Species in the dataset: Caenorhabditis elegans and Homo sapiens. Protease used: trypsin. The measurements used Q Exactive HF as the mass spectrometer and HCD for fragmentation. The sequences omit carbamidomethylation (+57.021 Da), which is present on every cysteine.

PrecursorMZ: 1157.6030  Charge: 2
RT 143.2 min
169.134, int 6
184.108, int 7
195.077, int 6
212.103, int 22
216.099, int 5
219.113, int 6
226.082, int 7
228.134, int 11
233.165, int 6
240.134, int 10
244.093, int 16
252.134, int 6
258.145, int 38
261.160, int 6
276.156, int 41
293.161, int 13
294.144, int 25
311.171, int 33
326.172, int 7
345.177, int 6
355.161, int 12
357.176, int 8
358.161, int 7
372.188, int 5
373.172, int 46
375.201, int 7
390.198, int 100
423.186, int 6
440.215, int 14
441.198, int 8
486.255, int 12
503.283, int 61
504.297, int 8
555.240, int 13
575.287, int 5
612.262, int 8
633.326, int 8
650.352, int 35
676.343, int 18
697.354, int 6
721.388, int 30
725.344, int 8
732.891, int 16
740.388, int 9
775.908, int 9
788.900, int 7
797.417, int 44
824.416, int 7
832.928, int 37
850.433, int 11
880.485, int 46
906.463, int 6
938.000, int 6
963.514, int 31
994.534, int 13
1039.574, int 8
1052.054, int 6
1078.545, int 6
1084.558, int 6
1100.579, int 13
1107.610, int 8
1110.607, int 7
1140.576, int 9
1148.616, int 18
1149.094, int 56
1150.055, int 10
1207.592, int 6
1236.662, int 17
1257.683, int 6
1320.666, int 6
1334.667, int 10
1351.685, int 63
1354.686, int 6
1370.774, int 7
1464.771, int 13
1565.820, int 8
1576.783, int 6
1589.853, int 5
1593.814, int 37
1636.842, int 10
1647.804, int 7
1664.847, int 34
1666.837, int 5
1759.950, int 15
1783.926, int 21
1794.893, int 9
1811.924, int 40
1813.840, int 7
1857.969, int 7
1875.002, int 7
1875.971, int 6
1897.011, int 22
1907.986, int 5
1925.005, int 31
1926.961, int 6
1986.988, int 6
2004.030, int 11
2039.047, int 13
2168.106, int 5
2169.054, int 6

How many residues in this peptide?
20 amino acid residues.

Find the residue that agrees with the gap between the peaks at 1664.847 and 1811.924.
gap=147.077; residue=phenylalanine (F); residue mass=147.068

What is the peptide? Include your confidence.
NPVEDGILRIEDLEAFLNEK (confidence 99%)

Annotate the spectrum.
mz,ion
184.11,a2
195.08,b2-NH3
212.10,b2
216.10,NE-CO internal
219.11,AF internal
226.08,NE-H2O internal
228.13,LN internal
233.17,FL-CO internal
244.09,NE internal
258.15,y2-H2O
261.16,FL internal
276.16,y2
293.16,b3-H2O
294.14,b3-NH3
311.17,b3
326.17,PVE internal
357.18,LNE internal
358.16,IED internal
372.19,y3-H2O
373.17,y3-NH3
375.20,FLN internal
390.20,y3
423.19,b4-NH3
440.22,b4
441.20,PVED internal
486.26,y4-NH3
503.28,y4
555.24,b5
612.26,b6
633.33,y5-NH3
650.35,y5
676.34,b12^2+
697.35,a7
721.39,y6
725.34,b7
732.89,b13^2+
788.90,b14-NH3^2+
797.42,b14^2+
824.42,b15-NH3^2+
832.93,b15^2+
850.43,y7
880.49,y15^2+
906.46,b16^2+
938.00,y16^2+
963.51,y8
994.53,b9
1052.05,y18^2+
1078.55,y9
1084.56,b19^2+
1100.58,y19^2+
1107.61,b10
1149.09,precursor-NH3^2+
1207.59,y10
1236.66,b11
1320.67,y11
1334.67,b12-NH3
1351.69,b12
1464.77,b13
1565.82,a14
1576.78,b14-NH3
1589.85,y13
1593.81,b14
1664.85,b15
1759.95,y15
1783.93,a16
1794.89,b16-NH3
1811.92,b16
1857.97,y16-NH3
1875.00,y16
1897.01,a17
1907.99,b17-NH3
1925.01,b17
1986.99,y17-NH3
2004.03,y17
2039.05,b18
2168.11,b19